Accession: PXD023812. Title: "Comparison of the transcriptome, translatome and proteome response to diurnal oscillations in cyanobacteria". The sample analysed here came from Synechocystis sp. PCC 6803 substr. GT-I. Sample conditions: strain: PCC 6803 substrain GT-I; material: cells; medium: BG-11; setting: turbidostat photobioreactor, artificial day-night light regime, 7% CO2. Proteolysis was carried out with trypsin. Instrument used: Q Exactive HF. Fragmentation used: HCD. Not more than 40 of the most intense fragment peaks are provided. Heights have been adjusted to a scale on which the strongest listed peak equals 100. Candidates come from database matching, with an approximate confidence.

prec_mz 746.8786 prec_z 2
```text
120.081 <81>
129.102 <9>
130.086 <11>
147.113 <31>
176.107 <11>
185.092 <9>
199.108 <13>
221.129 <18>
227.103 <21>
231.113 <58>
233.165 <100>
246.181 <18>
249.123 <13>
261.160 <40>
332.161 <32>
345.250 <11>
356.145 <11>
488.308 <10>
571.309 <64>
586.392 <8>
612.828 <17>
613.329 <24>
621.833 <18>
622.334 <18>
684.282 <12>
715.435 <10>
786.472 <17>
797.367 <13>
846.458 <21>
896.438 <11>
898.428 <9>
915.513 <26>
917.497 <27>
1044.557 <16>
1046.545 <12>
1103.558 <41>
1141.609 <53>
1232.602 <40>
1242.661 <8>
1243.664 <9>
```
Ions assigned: 233.17 -> a(2) | 120.08 -> Imm-F | 1103.56 -> y(10) | 261.16 -> b(2) | 1232.60 -> y(11) | 147.11 -> y(1) | 917.50 -> y(8) | 846.46 -> y(7) | 1046.55 -> y(9) | 130.09 -> y(1)-NH3 | 488.31 -> y(4) | 129.10 -> y(1)-H2O
Assignment: FLEGEATQEDLIK (99%)
Modifications: none
Elemental formula: C66H105N15O24
Calculated mass: 1491.7457 Da
Mass error: -2.0 ppm
Intensity explained: 43%
Backbone bonds with an ion: 7 of 12
Observed mass: 1491.743 Da
Probable second peptide in the scan: FTTPEEAEQIVVK, charge 2, m/z 745.89; its peaks: 246.18 -> y(2) | 249.12 -> b(2) | 345.25 -> y(3) | 586.39 -> y(5) | 715.44 -> y(6) | 786.47 -> y(7) | 915.51 -> y(8) | 1044.56 -> y(9) | 1141.61 -> y(10) | 1242.66 -> y(11)